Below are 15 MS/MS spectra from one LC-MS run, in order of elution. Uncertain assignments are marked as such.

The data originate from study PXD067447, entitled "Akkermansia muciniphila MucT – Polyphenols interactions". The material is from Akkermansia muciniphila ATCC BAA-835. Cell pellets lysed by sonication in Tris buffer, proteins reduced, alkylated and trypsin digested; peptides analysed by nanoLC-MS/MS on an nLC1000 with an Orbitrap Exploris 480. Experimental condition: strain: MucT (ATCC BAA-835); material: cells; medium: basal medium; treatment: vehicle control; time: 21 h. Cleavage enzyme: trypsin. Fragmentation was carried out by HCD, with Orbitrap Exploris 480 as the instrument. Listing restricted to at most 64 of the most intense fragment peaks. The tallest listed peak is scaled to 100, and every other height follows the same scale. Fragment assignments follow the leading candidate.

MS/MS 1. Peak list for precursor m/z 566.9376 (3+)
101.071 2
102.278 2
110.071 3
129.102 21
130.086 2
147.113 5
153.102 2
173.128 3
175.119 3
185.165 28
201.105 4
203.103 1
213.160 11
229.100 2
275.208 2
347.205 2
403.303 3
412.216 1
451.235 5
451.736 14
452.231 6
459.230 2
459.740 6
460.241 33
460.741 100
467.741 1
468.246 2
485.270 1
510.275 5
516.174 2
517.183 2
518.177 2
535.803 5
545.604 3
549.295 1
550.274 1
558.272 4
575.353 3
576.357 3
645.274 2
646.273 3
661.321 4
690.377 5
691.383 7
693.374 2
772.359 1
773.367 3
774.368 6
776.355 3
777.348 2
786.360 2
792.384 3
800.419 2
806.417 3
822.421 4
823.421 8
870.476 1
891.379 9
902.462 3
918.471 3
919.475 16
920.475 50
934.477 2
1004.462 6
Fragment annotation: y1-H2O 129.102, y1-NH3 130.086, y1 147.113, y2 275.208, precursor-CH4SO 3+ 545.604, b7 800.419
Suggested sequence: ALRDKTDAGMM(+15.99)DCKK
Posterior probability: 0.30
Other possibilities: ALRDKTDAGM(+15.99)MDCKK - 0.30
Likely co-fragmented peptide: IVPMDGDKKK/2 at m/z 565.81, with b2 213.160, y3 403.303, y5 575.353, y6 690.377, y8 918.471

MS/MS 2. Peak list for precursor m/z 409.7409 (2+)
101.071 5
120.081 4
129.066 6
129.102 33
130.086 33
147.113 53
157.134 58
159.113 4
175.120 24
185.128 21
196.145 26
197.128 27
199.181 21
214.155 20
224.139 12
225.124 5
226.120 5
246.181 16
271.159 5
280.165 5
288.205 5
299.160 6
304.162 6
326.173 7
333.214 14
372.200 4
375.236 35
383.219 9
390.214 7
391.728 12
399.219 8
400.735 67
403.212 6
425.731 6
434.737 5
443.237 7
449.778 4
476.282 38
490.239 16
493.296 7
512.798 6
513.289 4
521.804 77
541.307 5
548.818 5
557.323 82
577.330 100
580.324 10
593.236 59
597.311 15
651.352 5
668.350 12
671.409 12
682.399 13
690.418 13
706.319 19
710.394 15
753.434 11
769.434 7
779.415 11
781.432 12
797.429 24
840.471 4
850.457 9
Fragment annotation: a1 101.071, y1 175.120, a2 214.155, b2-H2O 224.139, b2-NH3 225.124, y5-H2O 2+ 280.165, y2 288.205, b3-NH3 326.173, y3 375.236, precursor-H2O 2+ 400.735, y4 476.282, y5 577.330, y6 690.418
Suggested sequence: QLTTSIR
Posterior probability: 0.99
Formula: C34H63N11O12 | Calculated mass: 817.4658 Da | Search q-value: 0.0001 | Taxon: Akkermansia muciniphila

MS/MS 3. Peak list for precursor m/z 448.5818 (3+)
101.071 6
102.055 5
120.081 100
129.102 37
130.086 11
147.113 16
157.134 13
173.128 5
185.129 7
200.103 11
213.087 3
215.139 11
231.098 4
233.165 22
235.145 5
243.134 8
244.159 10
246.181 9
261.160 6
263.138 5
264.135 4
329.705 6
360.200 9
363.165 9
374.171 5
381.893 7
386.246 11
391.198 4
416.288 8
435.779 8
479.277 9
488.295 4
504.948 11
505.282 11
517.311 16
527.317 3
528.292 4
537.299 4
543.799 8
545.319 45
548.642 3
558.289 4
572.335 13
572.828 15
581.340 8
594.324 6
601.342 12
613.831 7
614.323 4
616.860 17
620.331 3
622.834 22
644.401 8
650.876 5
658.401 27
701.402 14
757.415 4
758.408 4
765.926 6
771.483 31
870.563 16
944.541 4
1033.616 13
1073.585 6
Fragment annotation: E immonium 102.055, a2 129.102, y4 2+ 244.159, y8 2+ 479.277, y9 2+ 543.799, y10 2+ 594.324, y11-H2O 2+ 613.831, y11-NH3 2+ 614.323, y11 2+ 622.834
Suggested sequence: VGTELEIDVRGR
Posterior probability: 0.90
Formula: C56H98N18O20 | Calculated mass: 1342.7205 Da | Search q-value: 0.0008 | Taxon: Akkermansia muciniphila
Likely co-fragmented peptide: FLETVKEGDKVEGIVK/4 at m/z 448.50, with y1 147.113, y2 246.181, b2 261.160, y4 416.288, y6 644.401, y9 944.541, y10 1073.585

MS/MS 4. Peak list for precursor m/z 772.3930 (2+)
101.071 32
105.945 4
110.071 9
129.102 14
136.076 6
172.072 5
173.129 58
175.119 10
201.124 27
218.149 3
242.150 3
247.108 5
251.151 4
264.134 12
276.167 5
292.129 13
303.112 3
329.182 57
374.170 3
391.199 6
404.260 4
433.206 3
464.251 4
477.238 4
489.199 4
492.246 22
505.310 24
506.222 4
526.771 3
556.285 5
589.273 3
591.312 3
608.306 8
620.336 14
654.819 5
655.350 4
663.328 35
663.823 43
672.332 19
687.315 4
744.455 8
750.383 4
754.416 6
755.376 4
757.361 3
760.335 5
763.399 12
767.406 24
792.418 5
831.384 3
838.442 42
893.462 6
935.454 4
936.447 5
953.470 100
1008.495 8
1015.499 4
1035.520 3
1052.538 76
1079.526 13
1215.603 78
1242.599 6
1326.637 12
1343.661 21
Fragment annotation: Q immonium 101.071, Y immonium 136.076, a2 173.129, y1 175.119, b2 201.124, internal-IQ 242.150, internal-QY-CO 264.134, y2 276.167, internal-QY 292.129, b3 329.182, internal-QYV 391.199, y3 404.260, internal-VDAF 433.206, a4 464.251, y8 2+ 477.238, b4 492.246, y4 505.310, internal-QYVD 506.222, y9 2+ 526.771, b5 591.312, y10 2+ 608.306, y5 620.336, y11-H2O 2+ 663.328, y11-NH3 2+ 663.823, y11 2+ 672.332, y6-NH3 750.383, y6 767.406, y7 838.442, y8-H2O 935.454, y8-NH3 936.447, y8 953.470, y9-NH3 1035.520, y9 1052.538, y10 1215.603, y11-NH3 1326.637, y11 1343.661
Suggested sequence: SIQYVDAFDTKTR
Posterior probability: 0.99
Formula: C68H106N18O23 | Calculated mass: 1542.7678 Da | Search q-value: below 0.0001 | Taxon: Akkermansia muciniphila

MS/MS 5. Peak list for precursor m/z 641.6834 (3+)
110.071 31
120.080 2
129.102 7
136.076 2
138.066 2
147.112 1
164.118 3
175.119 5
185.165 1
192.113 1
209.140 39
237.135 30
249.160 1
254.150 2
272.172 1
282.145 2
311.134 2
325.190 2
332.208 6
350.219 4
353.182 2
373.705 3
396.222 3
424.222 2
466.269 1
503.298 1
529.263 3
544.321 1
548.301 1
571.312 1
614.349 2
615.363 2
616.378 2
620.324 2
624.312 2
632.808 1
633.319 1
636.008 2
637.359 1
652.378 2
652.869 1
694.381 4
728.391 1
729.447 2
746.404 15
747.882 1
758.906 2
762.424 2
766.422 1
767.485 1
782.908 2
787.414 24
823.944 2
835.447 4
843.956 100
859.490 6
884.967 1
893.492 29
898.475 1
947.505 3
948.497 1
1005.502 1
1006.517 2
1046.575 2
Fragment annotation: H immonium 110.071, F immonium 120.080, y1 175.119, a2 209.140, b2 237.135, b3-H2O 332.208, b3 350.219, y5 544.321, y6 615.363, precursor-NH3 3+ 636.008, y12 2+ 637.359, y13 2+ 694.381, y14 2+ 758.906, y7 762.424, b15 2+ 782.908, y15 2+ 787.414, y16-NH3 2+ 835.447, y16 2+ 843.956, y17 2+ 893.492, y9 947.505, y10 1046.575
Suggested sequence: HVIGENARVNAFANALAR
Posterior probability: 0.99
Formula: C83H135N29O24 | Calculated mass: 1922.0235 Da | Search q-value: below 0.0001 | Taxon: Akkermansia muciniphila

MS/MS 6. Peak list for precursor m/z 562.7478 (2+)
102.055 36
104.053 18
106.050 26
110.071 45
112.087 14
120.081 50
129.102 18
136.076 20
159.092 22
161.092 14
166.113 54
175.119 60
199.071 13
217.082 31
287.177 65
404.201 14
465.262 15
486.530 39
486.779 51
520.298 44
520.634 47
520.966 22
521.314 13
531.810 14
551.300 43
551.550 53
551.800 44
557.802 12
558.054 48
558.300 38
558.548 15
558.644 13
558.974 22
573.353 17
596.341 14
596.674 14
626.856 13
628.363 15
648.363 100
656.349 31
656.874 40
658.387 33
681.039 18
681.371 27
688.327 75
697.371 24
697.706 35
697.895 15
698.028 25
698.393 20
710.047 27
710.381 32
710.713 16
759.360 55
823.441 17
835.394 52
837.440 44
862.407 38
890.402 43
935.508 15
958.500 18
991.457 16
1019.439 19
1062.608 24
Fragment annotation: E immonium 102.055, M immonium 104.053, y1 106.050, R-NH3 immonium 112.087, W immonium 159.092, y2-H2O 217.082, b5 656.349, b6 759.360, a7 862.407, b7 890.402, b8 1019.439
Suggested sequence: ARWLECMES
Posterior probability: 0.90
Formula: C47H73N13O15S2 | Calculated mass: 1123.4791 Da | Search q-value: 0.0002 | Taxon: Akkermansia muciniphila

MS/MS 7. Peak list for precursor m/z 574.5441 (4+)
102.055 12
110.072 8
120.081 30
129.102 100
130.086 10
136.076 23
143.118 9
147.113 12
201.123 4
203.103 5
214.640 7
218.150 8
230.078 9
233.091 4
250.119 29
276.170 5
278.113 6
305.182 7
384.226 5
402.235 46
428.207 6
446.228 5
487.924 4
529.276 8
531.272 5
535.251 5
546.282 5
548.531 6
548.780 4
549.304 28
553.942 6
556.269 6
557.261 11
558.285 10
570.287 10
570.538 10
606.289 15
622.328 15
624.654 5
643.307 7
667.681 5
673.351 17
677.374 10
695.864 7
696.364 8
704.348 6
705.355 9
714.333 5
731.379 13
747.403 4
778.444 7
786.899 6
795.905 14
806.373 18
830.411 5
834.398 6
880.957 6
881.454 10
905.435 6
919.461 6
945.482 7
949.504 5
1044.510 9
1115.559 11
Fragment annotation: E immonium 102.055, F immonium 120.081, y1-H2O 129.102, y1-NH3 130.086, Y immonium 136.076, y1 147.113, y2-NH3 201.123, y2 218.150, a2 250.119, internal-FK 276.170, b2 278.113, y3 305.182, y4-H2O 384.226, y4 402.235, y13 3+ 487.924, b4 535.251, y5 549.304, y10 2+ 558.285, precursor-NH3 4+ 570.287, precursor-NH3 4+ iso1 570.538, b5 606.289, y11 2+ 622.328, y18 3+ 673.351, y12 2+ 695.864, y12 2+ iso1 696.364, b6 705.355, y13 2+ 731.379, y7 778.444, y14-H2O 2+ 786.899, y14 2+ 795.905, b7 834.398, y16 2+ 880.957, y16 2+ iso1 881.454, b8 905.435, y17 2+ 945.482, y9 1044.510, y10 1115.559
Suggested sequence: NYKEAVEAFKACYTKFPSAK
Posterior probability: 0.99
Formula: C106H159N25O30S | Calculated mass: 2294.1405 Da | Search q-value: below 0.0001 | Taxon: Akkermansia muciniphila

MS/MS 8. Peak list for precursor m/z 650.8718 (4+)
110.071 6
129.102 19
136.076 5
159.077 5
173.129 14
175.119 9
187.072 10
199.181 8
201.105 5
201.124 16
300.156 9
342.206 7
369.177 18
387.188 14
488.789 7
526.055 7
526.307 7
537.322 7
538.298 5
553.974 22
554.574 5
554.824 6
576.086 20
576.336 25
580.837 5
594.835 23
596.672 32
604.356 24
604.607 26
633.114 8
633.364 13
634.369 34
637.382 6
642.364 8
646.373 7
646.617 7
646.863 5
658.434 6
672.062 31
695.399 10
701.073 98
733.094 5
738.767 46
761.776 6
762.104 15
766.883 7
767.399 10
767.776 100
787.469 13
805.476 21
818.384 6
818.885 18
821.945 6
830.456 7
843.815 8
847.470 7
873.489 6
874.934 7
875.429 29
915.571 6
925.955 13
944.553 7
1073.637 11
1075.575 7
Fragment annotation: Y immonium 136.076, a2 159.077, internal-IS-CO 173.129, y1 175.119, b2 187.072, internal-IS 201.124, b3 300.156, b4-H2O 369.177, b4 387.188, y8 2+ 488.789, y15 3+ 553.974, y21 4+ 576.086, y21 4+ iso1 576.336, y16 3+ 596.672, y22 4+ 604.356, y22 4+ iso1 604.607, y23 4+ 633.114, b13-NH3 2+ 633.364, y17 3+ 634.369, precursor-H2O 4+ 646.373, precursor-NH3 4+ 646.617, precursor-NH3 4+ iso1 646.863, y18 3+ 672.062, y19 3+ 701.073, y20 3+ 738.767, y21 3+ 767.776, y22 3+ 805.476, y15-NH3 2+ 821.945, y15 2+ 830.456, y23 3+ 843.815
Suggested sequence: ADISLSLLKGGNLGREGYRLQIAR
Posterior probability: 0.90
Formula: C113H194N36O34 | Calculated mass: 2599.4558 Da | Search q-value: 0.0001 | Taxon: Akkermansia muciniphila

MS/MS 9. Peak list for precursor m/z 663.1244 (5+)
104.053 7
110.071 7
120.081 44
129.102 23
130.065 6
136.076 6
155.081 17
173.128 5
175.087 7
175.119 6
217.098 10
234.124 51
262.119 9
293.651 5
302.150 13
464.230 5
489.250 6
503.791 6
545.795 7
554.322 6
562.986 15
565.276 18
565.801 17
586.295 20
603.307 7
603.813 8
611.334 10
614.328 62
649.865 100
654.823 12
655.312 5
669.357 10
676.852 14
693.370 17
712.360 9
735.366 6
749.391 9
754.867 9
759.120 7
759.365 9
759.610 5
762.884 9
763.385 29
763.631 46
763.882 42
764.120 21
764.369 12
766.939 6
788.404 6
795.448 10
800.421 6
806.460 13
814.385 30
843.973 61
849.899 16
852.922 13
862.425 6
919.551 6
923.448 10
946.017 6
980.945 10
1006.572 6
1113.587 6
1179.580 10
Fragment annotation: M immonium 104.053, H immonium 110.071, F immonium 120.081, y1 175.119, a2 234.124, b2 262.119, y4 464.230, y9 2+ 503.791, y10-NH3 2+ 545.795, y10 2+ 554.322, y5 565.276, y11 2+ 611.334, y12 2+ 676.852, y6 693.370, y14 2+ 762.884, y7 806.460, y15 2+ 814.385, y16 2+ 849.899, y8 919.551, y17 2+ 923.448, y18 2+ 980.945, y9 1006.572
Suggested sequence: NFPADHKWNKLDFACGDMNTSIIKTTMGR
Posterior probability: 0.99
Formula: C144H223N41O43S3 | Calculated mass: 3310.5686 Da | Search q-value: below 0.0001 | Taxon: Akkermansia muciniphila

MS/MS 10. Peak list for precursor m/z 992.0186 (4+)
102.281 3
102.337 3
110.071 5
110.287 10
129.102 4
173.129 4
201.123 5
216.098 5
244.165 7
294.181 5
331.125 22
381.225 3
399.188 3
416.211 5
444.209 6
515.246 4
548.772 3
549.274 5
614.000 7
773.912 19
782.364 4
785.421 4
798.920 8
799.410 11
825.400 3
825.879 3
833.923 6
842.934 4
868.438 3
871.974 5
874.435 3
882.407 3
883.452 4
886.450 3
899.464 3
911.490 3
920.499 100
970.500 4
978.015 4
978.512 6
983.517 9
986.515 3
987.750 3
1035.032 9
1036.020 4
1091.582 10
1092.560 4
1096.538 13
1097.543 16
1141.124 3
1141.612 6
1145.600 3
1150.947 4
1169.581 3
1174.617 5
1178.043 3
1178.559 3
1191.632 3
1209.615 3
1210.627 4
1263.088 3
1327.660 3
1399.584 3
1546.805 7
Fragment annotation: H immonium 110.071, y1-H2O 129.102, internal-IS-CO 173.129, internal-IS 201.123, b2 216.098, y2 244.165, internal-PPV 294.181, b3 331.125, y3 381.225, b4 444.209, b5 515.246, y17 3+ 614.000, y14 2+ 773.912, b8-NH3 782.364, b17-H2O 2+ 833.923, b17 2+ 842.934, y16 2+ 871.974, b18-H2O 2+ 883.452, y17-H2O 2+ 911.490, y17 2+ 920.499, y18 2+ 978.015, y18 2+ iso1 978.512, precursor-NH3 4+ 987.750, y19 2+ 1035.032, y20 2+ 1091.582, y33 3+ 1150.947, y34 3+ 1174.617, y22 2+ 1191.632, y14 1546.805
Suggested sequence: TNDIAGNISQAKEAGLTVLNDPPVPGAHNTQVTFLHPK
Posterior probability: 0.90
Formula: C174H278N50O56 | Calculated mass: 3964.0443 Da | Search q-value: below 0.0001 | Taxon: Akkermansia muciniphila

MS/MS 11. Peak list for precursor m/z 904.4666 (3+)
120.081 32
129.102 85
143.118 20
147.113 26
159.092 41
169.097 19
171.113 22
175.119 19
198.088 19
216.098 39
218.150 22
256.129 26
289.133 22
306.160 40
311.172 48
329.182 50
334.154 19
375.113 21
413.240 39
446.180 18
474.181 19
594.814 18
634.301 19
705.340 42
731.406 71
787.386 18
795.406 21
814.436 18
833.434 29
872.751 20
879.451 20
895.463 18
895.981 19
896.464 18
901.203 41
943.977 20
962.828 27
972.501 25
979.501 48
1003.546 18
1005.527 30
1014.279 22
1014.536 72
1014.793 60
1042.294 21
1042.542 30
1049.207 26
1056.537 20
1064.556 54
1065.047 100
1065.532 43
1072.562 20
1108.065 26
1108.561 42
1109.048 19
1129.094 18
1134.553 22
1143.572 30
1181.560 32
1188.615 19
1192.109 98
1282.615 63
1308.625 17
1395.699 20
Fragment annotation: F immonium 120.081, y1-H2O 129.102, y1 147.113, W immonium 159.092, b2-H2O 198.088, b2 216.098, internal-PAS 256.129, b3-H2O 311.172, b3 329.182, y6 731.406, y13 2+ 795.406, y14-H2O 2+ 879.451, y16 2+ 972.501, y18 2+ 1064.556, y9 1072.562, y19 2+ 1108.065, y19 2+ iso1 1108.561, y20 2+ 1143.572, y21 2+ 1192.109
Suggested sequence: QSLPASPSPAWIQEFNNLPETTRK
Posterior probability: 0.90
Formula: C121H187N33O38 | Calculated mass: 2710.3715 Da | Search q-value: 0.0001 | Taxon: Akkermansia muciniphila

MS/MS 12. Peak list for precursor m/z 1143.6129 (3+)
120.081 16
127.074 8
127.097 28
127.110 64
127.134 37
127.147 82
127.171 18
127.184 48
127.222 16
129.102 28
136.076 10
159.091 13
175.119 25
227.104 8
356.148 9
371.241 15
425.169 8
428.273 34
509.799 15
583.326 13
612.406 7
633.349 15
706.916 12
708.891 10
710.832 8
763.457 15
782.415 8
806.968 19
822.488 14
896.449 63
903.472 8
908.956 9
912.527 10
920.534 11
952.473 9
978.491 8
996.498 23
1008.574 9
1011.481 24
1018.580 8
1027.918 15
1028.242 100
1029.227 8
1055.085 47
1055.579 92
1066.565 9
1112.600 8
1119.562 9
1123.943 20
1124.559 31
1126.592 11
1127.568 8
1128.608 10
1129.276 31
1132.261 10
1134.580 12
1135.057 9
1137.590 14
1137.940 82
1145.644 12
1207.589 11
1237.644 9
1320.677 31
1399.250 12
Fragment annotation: W immonium 159.091, y1 175.119, y6 633.349, b13 2+ 706.916, b14 2+ 763.457, b15 2+ 806.968, y17 2+ 908.956, y18 2+ 952.473, b20 2+ 1055.085, b20 2+ iso1 1055.579, b10-NH3 1126.592, y22-H2O 2+ 1134.580, precursor-H2O 3+ 1137.590, precursor-NH3 3+ 1137.940, y11 1207.589, y12 1320.677
Suggested sequence: MTDRRIVITGIGVISPLGNDLASTWEAMKAGR
Posterior probability: 0.60

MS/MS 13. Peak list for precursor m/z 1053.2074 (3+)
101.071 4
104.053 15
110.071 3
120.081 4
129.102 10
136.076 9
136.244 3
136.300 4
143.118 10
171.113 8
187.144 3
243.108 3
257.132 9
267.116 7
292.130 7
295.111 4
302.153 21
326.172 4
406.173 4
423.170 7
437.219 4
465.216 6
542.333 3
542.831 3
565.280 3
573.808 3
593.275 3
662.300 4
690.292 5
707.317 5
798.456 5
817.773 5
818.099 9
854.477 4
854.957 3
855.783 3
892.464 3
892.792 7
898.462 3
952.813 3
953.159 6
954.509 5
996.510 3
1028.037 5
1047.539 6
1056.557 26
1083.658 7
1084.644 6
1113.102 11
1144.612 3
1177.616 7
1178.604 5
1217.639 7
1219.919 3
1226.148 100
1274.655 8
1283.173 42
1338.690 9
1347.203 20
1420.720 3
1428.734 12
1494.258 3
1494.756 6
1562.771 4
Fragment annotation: Q immonium 101.071, M immonium 104.053, F immonium 120.081, Y immonium 136.076, a2 143.118, b2 171.113, internal-QN 243.108, internal-MY-CO 267.116, internal-YQ 292.130, internal-MY 295.111, b3 302.153, internal-YQN 406.173, internal-MYQ 423.170, b4 465.216, a5 565.280, b5 593.275, b6-NH3 690.292, b6 707.317, y15 2+ 854.477, y17 2+ 954.509, y18 2+ 1028.037, precursor-NH3 3+ 1047.539, y19 2+ 1056.557, y20 2+ 1113.102, y9-H2O 1144.612, y21 2+ 1177.616, y22-NH3 2+ 1217.639, y22 2+ 1226.148, y23-NH3 2+ 1274.655, y23 2+ 1283.173, y24-NH3 2+ 1338.690, y24 2+ 1347.203, y12-NH3 1420.720, y25 2+ 1428.734, y26 2+ 1494.258, y26 2+ iso1 1494.756
Suggested sequence: GIMYQNPELGFAEKAAGFAQRIREALNY
Posterior probability: 0.90
Formula: C142H217N39O41S | Calculated mass: 3156.5815 Da | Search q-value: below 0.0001 | Taxon: Akkermansia muciniphila

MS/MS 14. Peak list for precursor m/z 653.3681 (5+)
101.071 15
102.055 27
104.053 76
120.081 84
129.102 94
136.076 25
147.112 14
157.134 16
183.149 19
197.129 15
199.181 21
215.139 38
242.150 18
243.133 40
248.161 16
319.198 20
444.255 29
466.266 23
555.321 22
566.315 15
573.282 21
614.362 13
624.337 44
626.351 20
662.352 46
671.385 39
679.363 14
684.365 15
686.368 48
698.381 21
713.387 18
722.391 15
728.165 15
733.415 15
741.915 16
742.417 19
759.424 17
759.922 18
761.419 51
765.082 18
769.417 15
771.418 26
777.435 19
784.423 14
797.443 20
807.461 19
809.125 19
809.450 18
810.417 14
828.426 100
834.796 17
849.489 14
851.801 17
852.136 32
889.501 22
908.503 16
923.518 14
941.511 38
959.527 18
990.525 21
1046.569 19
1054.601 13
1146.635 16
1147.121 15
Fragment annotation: E immonium 102.055, M immonium 104.053, Y immonium 136.076, y4 444.255, y6 614.362, b6 662.352, y7 671.385, b7 761.419, y23 3+ 834.796, y17 2+ 908.503, y19 2+ 1046.569, b10-H2O 1054.601, y21 2+ 1146.635
Suggested sequence: KYGLEAVPLTVLYLEGMKLKDMVGGITAPR
Posterior probability: 0.90
Formula: C149H248N36O41S2 | Calculated mass: 3261.7869 Da | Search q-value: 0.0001 | Taxon: Akkermansia muciniphila

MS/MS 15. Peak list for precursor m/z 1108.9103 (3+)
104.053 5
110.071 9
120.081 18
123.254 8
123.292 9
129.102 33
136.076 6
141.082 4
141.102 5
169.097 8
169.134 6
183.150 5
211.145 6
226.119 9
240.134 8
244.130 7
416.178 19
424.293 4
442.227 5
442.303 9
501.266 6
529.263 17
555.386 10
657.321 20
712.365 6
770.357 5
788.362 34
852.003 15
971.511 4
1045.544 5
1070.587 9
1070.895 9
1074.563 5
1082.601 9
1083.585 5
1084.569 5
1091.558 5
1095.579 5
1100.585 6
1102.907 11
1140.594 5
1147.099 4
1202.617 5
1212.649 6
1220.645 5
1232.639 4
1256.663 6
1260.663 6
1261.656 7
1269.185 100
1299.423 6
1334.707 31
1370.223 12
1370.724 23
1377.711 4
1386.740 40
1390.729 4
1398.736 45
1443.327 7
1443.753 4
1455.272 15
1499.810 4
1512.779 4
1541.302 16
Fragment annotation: M immonium 104.053, H immonium 110.071, F immonium 120.081, b2-H2O 226.119, b2 244.130, b4 416.178, a5 501.266, b5 529.263, b7 657.321, b8-H2O 770.357, b8 788.362, y15 2+ 852.003, y19 2+ 1082.601, precursor-H2O 3+ 1102.907, y21 2+ 1220.645, y22-NH3 2+ 1260.663, y22 2+ 1269.185, y23 2+ 1334.707, y24 2+ 1370.223, y24 2+ iso1 1370.724, y25 2+ 1398.736, y26 2+ 1455.272, y27 2+ 1512.779, y28 2+ 1541.302
Suggested sequence: DKGDLGAMPFEQFADLVAREIAERHISPVI
Posterior probability: 0.90
Formula: C148H234N40O45S | Calculated mass: 3323.6972 Da | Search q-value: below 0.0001 | Taxon: Akkermansia muciniphila